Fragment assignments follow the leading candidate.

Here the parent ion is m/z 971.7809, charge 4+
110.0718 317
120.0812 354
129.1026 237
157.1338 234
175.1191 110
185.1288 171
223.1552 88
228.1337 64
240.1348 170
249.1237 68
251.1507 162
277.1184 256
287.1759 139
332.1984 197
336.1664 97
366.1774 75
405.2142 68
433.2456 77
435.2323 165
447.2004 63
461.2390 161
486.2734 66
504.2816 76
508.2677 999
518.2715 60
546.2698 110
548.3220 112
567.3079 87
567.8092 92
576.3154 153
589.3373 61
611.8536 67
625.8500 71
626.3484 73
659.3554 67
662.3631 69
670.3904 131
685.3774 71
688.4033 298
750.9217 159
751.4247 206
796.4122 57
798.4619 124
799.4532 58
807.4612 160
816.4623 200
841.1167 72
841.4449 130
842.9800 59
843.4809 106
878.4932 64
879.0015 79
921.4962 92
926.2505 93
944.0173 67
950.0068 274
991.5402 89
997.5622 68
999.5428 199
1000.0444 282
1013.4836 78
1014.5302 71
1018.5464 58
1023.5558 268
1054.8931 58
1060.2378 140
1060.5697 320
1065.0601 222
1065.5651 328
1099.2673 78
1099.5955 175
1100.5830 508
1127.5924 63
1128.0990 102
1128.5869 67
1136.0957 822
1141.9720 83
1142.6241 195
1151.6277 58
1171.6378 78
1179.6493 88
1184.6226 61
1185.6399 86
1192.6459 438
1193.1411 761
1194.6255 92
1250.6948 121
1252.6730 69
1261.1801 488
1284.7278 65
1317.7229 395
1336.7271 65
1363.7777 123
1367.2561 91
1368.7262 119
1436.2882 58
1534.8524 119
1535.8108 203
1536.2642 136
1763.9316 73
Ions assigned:
ion	m/z
y1+	175.12
y3+	508.27
y7+	1013.48
y10+	1368.73
y14++	921.50
y15++	950.01
y16++	999.54
y17++	1065.06
y18++	1100.58
y19++	1136.10
y20++	1192.65
y21++	1261.18
y21+++	841.12
y22++	1317.72
y23++	1367.26
y26+++	1023.56
y28+++	1099.27
y29+++	1141.97
b2+	185.13
b3+	332.20
b4+	461.24
b5+	589.34
b6+	688.40
b7+	816.46
b10+	1151.63
b10++	576.32
b11+	1250.69
b11++	625.85
b12+	1363.78
b13++	750.92
b14++	807.46
b15++	842.98
b16++	878.49
b17++	944.02
y19-NH3++	1127.59
y21-NH3++	1252.67
b6-H2O+	670.39
b7-H2O+	798.46
b10-H2O++	567.31
b10-NH3++	567.81
b22-H2O++	1171.64
a2+	157.13
a4+	433.25
internal IH-CO	223.16
internal VQ	228.13
internal FE-CO	249.12
internal IH	251.15
internal FE	277.12
internal PTH	336.17
internal FEK	405.21
internal FEKV	504.28
internal PTHVI	548.32
internal PTHVIH	685.38
H immonium	110.07
F immonium	120.08
b11++ isotope	626.35
b13++ isotope	751.42
y21+++ isotope	841.44
b15++ isotope	843.48
b16++ isotope	879.00
y16++ isotope	1000.04
y17++ isotope	1065.57
y28+++ isotope	1099.60
y19-NH3++ isotope	1128.10
y20++ isotope	1193.14
Top hit: ALFEKVQPTHVIHLAAMVGGLFRNIKYNLDFWR (prob. 0.99)
PTMs: none; Chemical formula: C183H279N49O43S; Monoisotopic mass: 3883.0872 Da; Share of listed intensity explained: 77%; Taxon: Homo sapiens; Measured neutral mass: 3883.094 Da

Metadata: Organism(s): Homo sapiens. Digestion protease: trypsin. Fragmentation: HCD.